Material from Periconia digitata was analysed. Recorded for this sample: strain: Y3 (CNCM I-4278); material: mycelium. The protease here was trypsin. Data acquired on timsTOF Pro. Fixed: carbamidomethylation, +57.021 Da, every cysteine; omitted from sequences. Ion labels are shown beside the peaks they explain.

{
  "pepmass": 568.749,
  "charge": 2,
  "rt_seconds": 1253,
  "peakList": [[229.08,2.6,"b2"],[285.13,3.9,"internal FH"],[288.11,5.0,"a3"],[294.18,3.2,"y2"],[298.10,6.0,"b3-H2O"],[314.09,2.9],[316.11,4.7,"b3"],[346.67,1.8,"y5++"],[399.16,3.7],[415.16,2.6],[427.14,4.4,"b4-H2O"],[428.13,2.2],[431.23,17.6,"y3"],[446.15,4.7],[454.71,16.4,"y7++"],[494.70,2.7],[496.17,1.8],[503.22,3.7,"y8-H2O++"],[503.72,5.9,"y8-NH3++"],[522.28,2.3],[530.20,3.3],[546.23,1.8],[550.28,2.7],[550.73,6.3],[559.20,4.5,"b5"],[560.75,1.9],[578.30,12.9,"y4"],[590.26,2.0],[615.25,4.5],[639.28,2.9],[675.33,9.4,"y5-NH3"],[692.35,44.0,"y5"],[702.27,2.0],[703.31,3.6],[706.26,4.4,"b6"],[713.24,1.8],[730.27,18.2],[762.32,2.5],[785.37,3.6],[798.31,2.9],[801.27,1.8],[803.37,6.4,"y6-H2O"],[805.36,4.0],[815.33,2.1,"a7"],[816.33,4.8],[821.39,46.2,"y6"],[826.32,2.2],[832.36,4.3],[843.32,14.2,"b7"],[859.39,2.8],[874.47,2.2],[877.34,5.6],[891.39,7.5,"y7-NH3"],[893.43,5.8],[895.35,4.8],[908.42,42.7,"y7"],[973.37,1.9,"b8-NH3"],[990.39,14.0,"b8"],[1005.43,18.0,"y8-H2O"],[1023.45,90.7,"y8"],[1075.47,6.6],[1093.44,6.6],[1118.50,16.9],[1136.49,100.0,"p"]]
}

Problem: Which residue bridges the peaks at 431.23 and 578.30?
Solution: The gap is 147.07, which matches phenylalanine (F), residue mass 147.07.

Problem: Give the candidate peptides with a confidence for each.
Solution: (+42.01)-ADSENFHFK
Confidence in the match: confident